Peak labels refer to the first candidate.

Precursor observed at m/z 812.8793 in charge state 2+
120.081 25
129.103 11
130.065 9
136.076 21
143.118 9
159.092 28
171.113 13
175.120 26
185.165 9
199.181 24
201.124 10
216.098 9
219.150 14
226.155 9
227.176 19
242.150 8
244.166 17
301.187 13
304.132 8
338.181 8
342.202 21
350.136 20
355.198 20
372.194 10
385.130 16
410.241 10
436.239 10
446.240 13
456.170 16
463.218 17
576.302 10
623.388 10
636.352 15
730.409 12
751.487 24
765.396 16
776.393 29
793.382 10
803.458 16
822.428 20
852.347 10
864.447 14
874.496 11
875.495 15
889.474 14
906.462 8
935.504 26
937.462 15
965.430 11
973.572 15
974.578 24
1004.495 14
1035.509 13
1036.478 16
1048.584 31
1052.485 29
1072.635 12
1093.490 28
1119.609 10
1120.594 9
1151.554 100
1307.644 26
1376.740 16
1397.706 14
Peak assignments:
* 120.081 = imm. F
* 175.120 = y1+
* 385.130 = b4-H2O+
* 436.239 = y8-H2O++
* 456.170 = b5-H2O+
* 776.393 = y7+
* 889.474 = y8+
* 1004.495 = y9+
* 1151.554 = y10+
Ranking:
#1 [Acetyl]-ASDSAFDIGQLSSER, probable
Precursor error: +3.9 ppm
Matched intensity: 23%
Cleavages seen: 5 of 14
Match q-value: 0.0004
Species: Sordaria macrospora
Precursor neutral mass: 1623.744 Da
Order not fixed by the main ion series: A1-A5, G9-E14

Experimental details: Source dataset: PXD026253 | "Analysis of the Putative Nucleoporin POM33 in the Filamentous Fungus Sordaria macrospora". organism=Sordaria macrospora. Sample conditions: material: mycelium; medium: biomalt maize medium (BMM), liquid; time: 3 days growth; extract: anti-TagRFP-T pulldown, in-gel tryptic digest. Proteins were proteolysed with trypsin. Spectra were acquired on Q Exactive HF. Where isotope peaks gave a fragment's charge, it was converted to its singly charged m/z.